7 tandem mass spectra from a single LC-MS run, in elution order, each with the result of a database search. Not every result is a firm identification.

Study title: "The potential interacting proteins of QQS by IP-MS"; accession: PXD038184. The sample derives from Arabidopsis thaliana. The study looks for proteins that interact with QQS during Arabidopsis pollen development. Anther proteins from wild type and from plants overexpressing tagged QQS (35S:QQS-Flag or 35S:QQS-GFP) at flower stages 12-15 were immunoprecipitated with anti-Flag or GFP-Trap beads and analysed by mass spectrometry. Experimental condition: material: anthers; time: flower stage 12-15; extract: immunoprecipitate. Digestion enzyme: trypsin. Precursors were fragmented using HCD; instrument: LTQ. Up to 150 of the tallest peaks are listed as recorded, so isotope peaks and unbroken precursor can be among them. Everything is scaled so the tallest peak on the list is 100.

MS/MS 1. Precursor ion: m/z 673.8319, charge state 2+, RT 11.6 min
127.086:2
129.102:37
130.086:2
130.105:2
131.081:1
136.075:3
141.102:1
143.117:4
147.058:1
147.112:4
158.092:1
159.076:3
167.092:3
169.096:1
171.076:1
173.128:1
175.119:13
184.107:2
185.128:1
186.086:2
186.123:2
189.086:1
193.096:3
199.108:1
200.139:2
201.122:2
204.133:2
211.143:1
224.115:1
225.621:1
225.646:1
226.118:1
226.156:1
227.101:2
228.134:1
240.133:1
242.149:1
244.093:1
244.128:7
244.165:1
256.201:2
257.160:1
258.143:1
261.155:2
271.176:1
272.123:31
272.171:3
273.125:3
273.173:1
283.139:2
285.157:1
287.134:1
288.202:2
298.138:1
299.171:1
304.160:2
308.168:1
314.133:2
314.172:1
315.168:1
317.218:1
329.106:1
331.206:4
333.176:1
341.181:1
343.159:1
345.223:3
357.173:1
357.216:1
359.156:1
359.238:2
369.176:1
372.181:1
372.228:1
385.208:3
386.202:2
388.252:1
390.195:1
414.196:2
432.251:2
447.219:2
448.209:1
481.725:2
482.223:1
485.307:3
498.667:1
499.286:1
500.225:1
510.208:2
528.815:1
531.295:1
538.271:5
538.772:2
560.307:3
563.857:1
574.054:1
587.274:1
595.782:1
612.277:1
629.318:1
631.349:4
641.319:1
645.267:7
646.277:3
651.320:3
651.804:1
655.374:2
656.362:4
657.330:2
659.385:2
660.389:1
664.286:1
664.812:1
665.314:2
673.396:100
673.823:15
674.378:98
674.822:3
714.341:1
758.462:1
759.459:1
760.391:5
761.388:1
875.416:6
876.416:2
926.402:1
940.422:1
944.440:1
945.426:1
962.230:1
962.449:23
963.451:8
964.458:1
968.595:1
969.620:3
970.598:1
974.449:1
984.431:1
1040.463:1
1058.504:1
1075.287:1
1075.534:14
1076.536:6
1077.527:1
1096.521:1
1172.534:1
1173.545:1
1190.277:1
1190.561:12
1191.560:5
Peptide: (+57.02)-VDISDEAQKER (more likely than not)
Fragment ions: {"129.102": "a1", "130.105": "a1 isotope", "158.092": "y1-NH3", "173.128": "internal IS-CO", "175.119": "y1", "201.122": "internal IS", "240.133": "internal KE-H2O", "244.128": "a2", "257.160": "internal QK", "258.143": "internal KE", "272.123": "b2", "273.125": "b2 isotope", "287.134": "y2-NH3", "304.160": "y2", "357.216": "a3", "372.181": "y6-NH3++", "385.208": "b3", "386.202": "internal QKE", "432.251": "y3", "481.725": "y8++", "482.223": "y8++ isotope", "538.271": "y9++", "538.772": "y9++ isotope", "560.307": "y4", "595.782": "y10++", "631.349": "y5", "665.314": "parent-NH3++", "673.823": "parent++", "760.391": "y6", "761.388": "y6 isotope", "875.416": "y7", "876.416": "y7 isotope", "944.440": "y8-H2O", "945.426": "y8-NH3", "962.449": "y8", "963.451": "y8 isotope", "964.458": "y8 2nd isotope", "1058.504": "y9-NH3", "1075.534": "y9", "1076.536": "y9 isotope", "1172.534": "b10", "1173.545": "y10-NH3", "1190.561": "y10", "1191.560": "y10 isotope"}

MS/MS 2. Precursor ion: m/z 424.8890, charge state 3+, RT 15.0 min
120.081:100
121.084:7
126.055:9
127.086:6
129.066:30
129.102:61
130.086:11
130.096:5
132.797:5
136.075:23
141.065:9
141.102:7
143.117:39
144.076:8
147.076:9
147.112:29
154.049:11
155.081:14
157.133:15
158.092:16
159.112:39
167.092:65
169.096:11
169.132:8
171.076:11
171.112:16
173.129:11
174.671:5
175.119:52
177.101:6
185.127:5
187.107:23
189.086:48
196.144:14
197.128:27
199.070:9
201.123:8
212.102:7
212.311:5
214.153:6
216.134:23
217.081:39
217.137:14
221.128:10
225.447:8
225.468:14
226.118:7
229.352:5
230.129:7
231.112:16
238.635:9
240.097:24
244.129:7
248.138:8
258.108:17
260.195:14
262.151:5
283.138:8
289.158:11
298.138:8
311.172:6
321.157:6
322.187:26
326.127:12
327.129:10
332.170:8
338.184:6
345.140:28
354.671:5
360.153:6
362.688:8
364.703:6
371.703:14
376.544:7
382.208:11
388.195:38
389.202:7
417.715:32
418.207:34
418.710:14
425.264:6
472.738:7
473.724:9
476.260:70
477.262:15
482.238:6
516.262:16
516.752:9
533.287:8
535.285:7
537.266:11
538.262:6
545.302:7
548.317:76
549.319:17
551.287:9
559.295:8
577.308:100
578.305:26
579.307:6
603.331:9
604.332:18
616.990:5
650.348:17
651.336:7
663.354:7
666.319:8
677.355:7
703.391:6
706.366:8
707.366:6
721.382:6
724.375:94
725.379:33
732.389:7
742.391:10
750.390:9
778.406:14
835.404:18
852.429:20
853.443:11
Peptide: QLSAMH(+57.02)PIYR (about even)
Fragment ions: {"136.075": "Y immonium", "158.092": "y1-NH3", "175.119": "y1", "214.153": "a2", "311.172": "b3-H2O", "321.157": "y2-NH3", "338.184": "y2", "371.703": "y5++", "382.208": "b4-H2O", "472.738": "y7++", "516.262": "y8++", "548.317": "y4", "549.319": "y4 isotope", "742.391": "y5"}

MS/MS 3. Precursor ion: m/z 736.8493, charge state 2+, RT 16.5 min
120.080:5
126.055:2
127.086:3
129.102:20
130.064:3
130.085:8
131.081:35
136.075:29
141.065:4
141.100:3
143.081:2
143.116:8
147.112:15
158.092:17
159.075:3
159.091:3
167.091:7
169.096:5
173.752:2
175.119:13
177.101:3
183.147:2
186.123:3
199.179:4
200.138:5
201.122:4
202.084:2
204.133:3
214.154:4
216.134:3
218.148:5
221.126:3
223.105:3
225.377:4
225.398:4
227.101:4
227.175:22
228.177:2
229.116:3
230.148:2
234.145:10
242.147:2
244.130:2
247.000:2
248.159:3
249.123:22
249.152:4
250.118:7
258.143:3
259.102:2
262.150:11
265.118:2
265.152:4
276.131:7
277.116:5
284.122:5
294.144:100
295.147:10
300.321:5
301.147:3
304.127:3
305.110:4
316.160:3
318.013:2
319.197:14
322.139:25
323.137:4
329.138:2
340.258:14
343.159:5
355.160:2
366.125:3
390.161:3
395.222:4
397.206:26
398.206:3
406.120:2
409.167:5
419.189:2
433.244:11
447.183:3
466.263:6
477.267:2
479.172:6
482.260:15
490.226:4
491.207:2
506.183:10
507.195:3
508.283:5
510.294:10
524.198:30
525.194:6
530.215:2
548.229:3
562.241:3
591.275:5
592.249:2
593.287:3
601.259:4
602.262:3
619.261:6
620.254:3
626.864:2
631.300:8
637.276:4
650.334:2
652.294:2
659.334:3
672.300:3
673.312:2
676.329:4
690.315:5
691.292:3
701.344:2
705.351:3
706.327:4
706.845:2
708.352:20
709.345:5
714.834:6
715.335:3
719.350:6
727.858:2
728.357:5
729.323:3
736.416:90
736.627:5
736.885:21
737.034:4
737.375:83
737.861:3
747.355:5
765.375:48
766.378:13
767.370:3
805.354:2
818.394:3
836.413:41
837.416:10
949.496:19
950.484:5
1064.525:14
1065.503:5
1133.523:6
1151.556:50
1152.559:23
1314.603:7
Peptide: (+57.02)-TYSDLAGPEYTAK (about even)
Fragment ions: {"129.102": "y1-H2O", "130.085": "y1-NH3", "131.081": "a1", "136.075": "Y immonium", "147.112": "y1", "159.075": "b1", "200.138": "y2-H2O", "201.122": "y2-NH3", "218.148": "y2", "227.101": "internal PE", "229.116": "internal DL", "242.147": "internal LAG", "265.118": "internal YT", "284.122": "internal GPE", "294.144": "a2", "295.147": "a2 isotope", "304.127": "b2-H2O", "319.197": "y3", "322.139": "b2", "355.160": "internal AGPE", "409.167": "b3", "447.183": "internal GPEY", "482.260": "y4", "506.183": "b4-H2O", "524.198": "b4", "593.287": "y5-H2O", "637.276": "b5", "708.352": "y6", "765.375": "y7", "766.378": "y7 isotope", "818.394": "y8-H2O", "836.413": "y8", "837.416": "y8 isotope", "949.496": "y9", "1064.525": "y10", "1151.556": "y11", "1152.559": "y11 isotope"}

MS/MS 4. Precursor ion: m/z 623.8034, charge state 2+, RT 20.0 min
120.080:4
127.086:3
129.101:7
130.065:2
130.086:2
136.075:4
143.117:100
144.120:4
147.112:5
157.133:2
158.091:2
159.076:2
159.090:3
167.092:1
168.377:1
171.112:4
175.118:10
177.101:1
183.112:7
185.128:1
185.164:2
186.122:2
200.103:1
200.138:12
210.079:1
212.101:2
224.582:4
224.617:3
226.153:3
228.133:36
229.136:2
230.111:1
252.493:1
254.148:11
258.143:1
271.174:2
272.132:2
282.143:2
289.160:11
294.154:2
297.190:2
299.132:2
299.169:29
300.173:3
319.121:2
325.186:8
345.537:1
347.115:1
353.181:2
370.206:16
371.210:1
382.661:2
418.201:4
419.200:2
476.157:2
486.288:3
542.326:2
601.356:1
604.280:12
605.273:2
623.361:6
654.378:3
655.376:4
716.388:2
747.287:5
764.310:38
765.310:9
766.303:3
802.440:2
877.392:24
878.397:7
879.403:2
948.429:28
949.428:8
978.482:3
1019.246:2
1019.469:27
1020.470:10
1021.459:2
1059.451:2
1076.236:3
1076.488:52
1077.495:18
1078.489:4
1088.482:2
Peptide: (+57.02)-LGAAIC(+57.02)WENR (about even); or (+57.02)-IGAAIC(+57.02)WENR (about even)
The sequence fits with Ile and with Leu.
Fragment ions, taking the likeliest candidate: {"143.117": "a1", "144.120": "a1 isotope", "157.133": "internal AI-CO", "158.091": "y1-NH3", "159.090": "W immonium", "171.112": "b1", "175.118": "y1", "185.128": "internal AI", "200.103": "internal GAA", "200.138": "a2", "228.133": "b2", "229.136": "b2 isotope", "271.174": "a3", "272.132": "y2-NH3", "289.160": "y2", "299.169": "b3", "300.173": "b3 isotope", "319.121": "internal C(+57.02)W-CO", "347.115": "internal C(+57.02)W", "370.206": "b4", "371.210": "b4 isotope", "382.661": "y5++", "418.201": "y3", "419.200": "y3 isotope", "476.157": "internal C(+57.02)WE", "604.280": "y4", "747.287": "y5-NH3", "764.310": "y5", "765.310": "y5 isotope", "877.392": "y6", "878.397": "y6 isotope", "879.403": "y6 2nd isotope", "948.429": "y7", "949.428": "y7 isotope", "1019.469": "y8", "1020.470": "y8 isotope", "1059.451": "y9-NH3", "1076.488": "y9", "1077.495": "y9 isotope"}

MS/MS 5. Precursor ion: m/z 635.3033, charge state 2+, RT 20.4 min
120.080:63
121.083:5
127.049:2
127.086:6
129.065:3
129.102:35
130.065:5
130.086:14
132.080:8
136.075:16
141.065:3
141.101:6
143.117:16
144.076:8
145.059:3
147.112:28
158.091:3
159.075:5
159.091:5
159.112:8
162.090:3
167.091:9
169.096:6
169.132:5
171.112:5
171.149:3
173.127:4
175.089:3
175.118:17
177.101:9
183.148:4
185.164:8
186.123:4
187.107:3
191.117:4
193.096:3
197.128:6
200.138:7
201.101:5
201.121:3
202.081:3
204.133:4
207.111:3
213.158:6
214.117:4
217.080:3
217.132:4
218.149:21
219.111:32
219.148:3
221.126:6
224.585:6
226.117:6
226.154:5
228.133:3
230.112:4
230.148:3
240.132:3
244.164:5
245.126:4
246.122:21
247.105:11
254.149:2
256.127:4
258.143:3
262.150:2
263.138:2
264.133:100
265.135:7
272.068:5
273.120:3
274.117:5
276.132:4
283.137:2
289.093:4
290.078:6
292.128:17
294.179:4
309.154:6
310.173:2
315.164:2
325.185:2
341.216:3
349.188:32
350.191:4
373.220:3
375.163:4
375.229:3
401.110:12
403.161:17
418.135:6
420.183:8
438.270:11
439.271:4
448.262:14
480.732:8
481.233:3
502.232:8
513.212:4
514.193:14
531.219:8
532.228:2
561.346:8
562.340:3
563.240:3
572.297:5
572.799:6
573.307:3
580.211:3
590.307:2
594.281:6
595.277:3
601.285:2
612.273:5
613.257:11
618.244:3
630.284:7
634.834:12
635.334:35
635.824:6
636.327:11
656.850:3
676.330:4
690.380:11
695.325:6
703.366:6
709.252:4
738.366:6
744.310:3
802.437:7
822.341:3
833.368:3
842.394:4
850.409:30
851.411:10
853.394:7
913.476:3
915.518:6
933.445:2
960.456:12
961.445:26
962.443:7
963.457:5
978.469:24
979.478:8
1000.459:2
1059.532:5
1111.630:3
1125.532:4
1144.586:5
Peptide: (+57.02)-SFQC(+57.02)ELVMAK (more likely than not)
Fragment ions: {"120.080": "F immonium", "121.083": "F immonium isotope", "129.102": "y1-H2O", "130.086": "y1-NH3", "145.059": "b1", "147.112": "y1", "185.164": "internal LV-CO", "200.138": "y2-H2O", "201.121": "y2-NH3", "213.158": "internal LV", "218.149": "y2", "264.133": "a2", "265.135": "a2 isotope", "272.068": "internal C(+57.02)E-H2O", "274.117": "b2-H2O", "276.132": "internal FQ", "289.093": "internal QC(+57.02)", "290.078": "internal C(+57.02)E", "292.128": "b2", "349.188": "y3", "350.191": "y3 isotope", "403.161": "b3-NH3", "418.135": "internal QC(+57.02)E", "420.183": "b3", "480.732": "y8-H2O++", "481.233": "y8-H2O++ isotope", "502.232": "internal C(+57.02)ELV", "531.219": "internal QC(+57.02)EL", "561.346": "y5", "580.211": "b4", "690.380": "y6", "709.252": "b5", "822.341": "b6", "850.409": "y7", "851.411": "y7 isotope", "960.456": "y8-H2O", "961.445": "y8-NH3", "962.443": "y8-NH3 isotope", "978.469": "y8", "979.478": "y8 isotope", "1125.532": "y9"}

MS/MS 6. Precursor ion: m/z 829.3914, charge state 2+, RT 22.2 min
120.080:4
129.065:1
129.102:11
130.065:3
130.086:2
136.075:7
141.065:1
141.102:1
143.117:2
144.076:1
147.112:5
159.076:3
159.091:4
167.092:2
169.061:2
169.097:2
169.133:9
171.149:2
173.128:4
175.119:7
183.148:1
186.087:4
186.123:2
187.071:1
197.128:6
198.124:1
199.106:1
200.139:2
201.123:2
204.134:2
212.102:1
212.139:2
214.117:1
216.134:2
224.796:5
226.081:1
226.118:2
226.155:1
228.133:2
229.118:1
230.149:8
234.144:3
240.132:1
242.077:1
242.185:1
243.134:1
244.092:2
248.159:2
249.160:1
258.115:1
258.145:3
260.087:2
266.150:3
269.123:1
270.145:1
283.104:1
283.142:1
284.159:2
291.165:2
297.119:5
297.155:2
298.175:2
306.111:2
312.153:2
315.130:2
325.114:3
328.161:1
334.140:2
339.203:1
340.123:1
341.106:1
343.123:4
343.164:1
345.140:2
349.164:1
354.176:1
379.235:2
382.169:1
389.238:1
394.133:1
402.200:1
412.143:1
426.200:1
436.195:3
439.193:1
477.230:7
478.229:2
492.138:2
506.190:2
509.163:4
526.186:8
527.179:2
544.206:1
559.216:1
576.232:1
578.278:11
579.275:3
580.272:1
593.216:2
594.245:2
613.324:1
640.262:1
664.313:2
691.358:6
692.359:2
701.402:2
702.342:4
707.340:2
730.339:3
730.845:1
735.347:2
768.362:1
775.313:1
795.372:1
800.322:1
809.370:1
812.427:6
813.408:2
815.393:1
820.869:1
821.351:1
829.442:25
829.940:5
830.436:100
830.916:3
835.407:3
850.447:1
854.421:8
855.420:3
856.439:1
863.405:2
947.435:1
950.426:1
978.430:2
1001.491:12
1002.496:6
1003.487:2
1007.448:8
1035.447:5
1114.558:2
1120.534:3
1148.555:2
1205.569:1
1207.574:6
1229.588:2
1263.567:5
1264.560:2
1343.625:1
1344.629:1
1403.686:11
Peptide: EGQNDIFYITGE(+57.02)SK (more likely than not)
Fragment ions: {"120.080": "F immonium", "129.102": "y1-H2O", "130.086": "y1-NH3", "136.075": "Y immonium", "147.112": "y1", "159.076": "a2", "169.061": "b2-H2O", "187.071": "b2", "216.134": "y2-H2O", "234.144": "y2", "297.119": "b3-H2O", "315.130": "b3", "345.140": "internal TGE(+57.02)", "402.200": "y3-H2O", "412.143": "b4-NH3", "477.230": "y4", "478.229": "y4 isotope", "526.186": "b5-H2O", "527.179": "b5-NH3", "544.206": "b5", "578.278": "y5", "640.262": "b6-NH3", "691.358": "y6", "692.359": "y6 isotope", "820.869": "parent-NH3++", "854.421": "y7", "855.420": "y7 isotope", "1001.491": "y8", "1002.496": "y8 isotope", "1114.558": "y9", "1229.588": "y10", "1343.625": "y11", "1344.629": "y11 isotope"}

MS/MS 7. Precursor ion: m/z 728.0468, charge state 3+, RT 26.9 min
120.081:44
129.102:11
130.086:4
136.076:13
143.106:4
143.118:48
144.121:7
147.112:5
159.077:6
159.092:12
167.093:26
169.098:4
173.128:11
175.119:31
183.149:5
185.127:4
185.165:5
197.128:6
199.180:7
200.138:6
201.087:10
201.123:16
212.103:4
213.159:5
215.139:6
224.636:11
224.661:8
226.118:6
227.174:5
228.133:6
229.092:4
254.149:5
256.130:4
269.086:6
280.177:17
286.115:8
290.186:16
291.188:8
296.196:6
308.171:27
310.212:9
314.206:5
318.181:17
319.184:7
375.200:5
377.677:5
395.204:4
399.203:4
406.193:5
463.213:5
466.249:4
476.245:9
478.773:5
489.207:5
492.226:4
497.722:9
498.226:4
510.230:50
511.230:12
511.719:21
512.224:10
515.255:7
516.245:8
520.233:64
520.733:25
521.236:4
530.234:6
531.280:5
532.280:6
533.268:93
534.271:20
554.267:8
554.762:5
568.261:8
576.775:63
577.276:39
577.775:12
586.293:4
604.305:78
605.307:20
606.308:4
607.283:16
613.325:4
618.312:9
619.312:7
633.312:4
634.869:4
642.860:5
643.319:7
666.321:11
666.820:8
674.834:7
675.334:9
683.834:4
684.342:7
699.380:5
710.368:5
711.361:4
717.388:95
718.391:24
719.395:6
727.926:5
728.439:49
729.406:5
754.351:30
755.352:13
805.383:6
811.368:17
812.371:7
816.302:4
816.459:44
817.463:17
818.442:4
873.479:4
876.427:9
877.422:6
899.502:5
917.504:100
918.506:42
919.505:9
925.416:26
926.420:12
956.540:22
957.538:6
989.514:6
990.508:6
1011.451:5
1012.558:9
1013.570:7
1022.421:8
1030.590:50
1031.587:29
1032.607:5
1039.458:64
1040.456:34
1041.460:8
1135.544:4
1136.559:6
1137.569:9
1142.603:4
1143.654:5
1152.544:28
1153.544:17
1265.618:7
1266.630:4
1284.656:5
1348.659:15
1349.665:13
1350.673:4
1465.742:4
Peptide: H(+57.02)LSDPFGNNLLTVIAGTAER (more likely than not)
Fragment ions: {"120.081": "F immonium", "159.077": "internal GT", "167.093": "a1", "173.128": "internal LS-CO", "175.119": "y1", "185.127": "internal IA", "185.165": "internal VI-CO", "197.128": "internal LT-H2O", "199.180": "internal LL-CO", "200.138": "internal NL-CO", "201.087": "internal AE", "201.123": "internal LS", "213.159": "internal VI", "215.139": "internal LT", "227.174": "internal LL", "228.133": "internal NL", "229.092": "internal NN", "280.177": "a2", "286.115": "internal GNN", "296.196": "internal LTV-H2O", "308.171": "b2", "314.206": "internal LTV", "375.200": "y3", "377.677": "b6++", "395.204": "b3", "406.193": "b7++", "463.213": "b8++", "476.245": "y4", "510.230": "b4", "511.230": "b4 isotope", "511.719": "b9-NH3++", "512.224": "b9-NH3++ isotope", "515.255": "y5-H2O", "516.245": "y5-NH3", "520.233": "b9++", "520.733": "b9++ isotope", "521.236": "b9++ 2nd isotope", "530.234": "internal PFGNN", "533.268": "y5", "534.271": "y5 isotope", "568.261": "b10-NH3++", "576.775": "b10++", "577.276": "b10++ isotope", "577.775": "b10++ 2nd isotope", "586.293": "y6-H2O", "604.305": "y6", "605.307": "y6 isotope", "606.308": "y6 2nd isotope", "607.283": "b5", "633.312": "b11++", "643.319": "internal PFGNNL", "674.834": "b12-H2O++", "675.334": "b12-NH3++", "683.834": "b12++", "699.380": "y7-H2O", "717.388": "y7", "718.391": "y7 isotope", "719.395": "y7 2nd isotope", "754.351": "b6", "755.352": "b6 isotope", "811.368": "b7", "812.371": "b7 isotope", "816.459": "y8", "817.463": "y8 isotope", "899.502": "y9-H2O", "917.504": "y9", "918.506": "y9 isotope", "919.505": "y9 2nd isotope", "925.416": "b8", "926.420": "b8 isotope", "1030.590": "y10", "1031.587": "y10 isotope", "1039.458": "b9", "1040.456": "b9 isotope", "1041.460": "b9 2nd isotope", "1152.544": "b10", "1153.544": "b10 isotope", "1265.618": "b11", "1266.630": "b11 isotope", "1348.659": "b12-H2O", "1349.665": "b12-H2O isotope", "1350.673": "b12-H2O 2nd isotope", "1465.742": "b13"}